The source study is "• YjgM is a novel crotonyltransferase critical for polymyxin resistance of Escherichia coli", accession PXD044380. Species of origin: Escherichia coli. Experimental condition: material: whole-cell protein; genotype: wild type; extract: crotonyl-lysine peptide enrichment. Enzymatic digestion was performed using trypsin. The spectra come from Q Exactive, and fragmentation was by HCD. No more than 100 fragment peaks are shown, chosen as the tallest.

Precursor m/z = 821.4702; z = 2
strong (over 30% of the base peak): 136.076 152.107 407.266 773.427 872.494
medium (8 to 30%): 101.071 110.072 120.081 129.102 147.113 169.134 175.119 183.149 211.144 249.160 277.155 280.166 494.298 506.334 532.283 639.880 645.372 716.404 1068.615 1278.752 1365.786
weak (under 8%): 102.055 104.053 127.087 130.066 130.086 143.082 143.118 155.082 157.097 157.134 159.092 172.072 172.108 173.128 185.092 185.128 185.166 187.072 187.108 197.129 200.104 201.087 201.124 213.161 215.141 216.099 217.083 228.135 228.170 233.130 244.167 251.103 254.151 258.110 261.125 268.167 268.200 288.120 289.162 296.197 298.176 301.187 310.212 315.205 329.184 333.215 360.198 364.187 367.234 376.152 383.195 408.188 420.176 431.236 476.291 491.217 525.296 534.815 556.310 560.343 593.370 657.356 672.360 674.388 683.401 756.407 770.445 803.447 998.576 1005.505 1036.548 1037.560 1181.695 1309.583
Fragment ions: 175.119 is y1 | 289.162 is y2 | 360.198 is y3 | 431.236 is y4 | 532.283 is y5 | 645.372 is y6 | 716.404 is y7 | 773.427 is y8 | 872.494 is y9 | 1068.615 is y10 | 534.815 is y10(2+) | 1181.695 is y11 | 1278.752 is y12 | 639.880 is y12(2+) | 1365.786 is y13 | 683.401 is y13(2+) | 277.155 is b2 | 364.187 is b3 | 770.445 is b6 | 756.407 is y8-NH3 | 674.388 is y13-H2O(2+) | 556.310 is b5-H2O | 249.160 is a2 | 129.102 is VG-CO internal | 143.082 is AA internal | 157.097 is VG internal | 157.134 is AI-CO internal | 183.149 is PL-CO internal | 185.092 is SP internal | 185.128 is AI internal | 197.129 is IT-H2O internal | 211.144 is PL internal | 215.141 is IT internal | 228.135 is VGA internal | 251.103 is YS internal | 268.200 is K(+68.03)V-CO internal | 280.166 is SPL-H2O internal | 296.197 is K(+68.03)V internal | 298.176 is SPL internal | 310.212 is LK(+68.03) internal | 407.266 is PLK(+68.03) internal | 494.298 is SPLK(+68.03) internal | 506.334 is PLK(+68.03)V internal | 136.076 is imm Y
Hits: {"LYSPLK(+68.03)VGAITAANR": "99%"}
Calculated monoisotopic mass: 1640.9250 Da
Error: +0.5 ppm
Matched intensity: 62%
Bond coverage: 13 of 14
Source protein: N-ethylmaleimide reductase (nemA, P77258)
Organism: Escherichia coli
Measured neutral mass: 1640.926 Da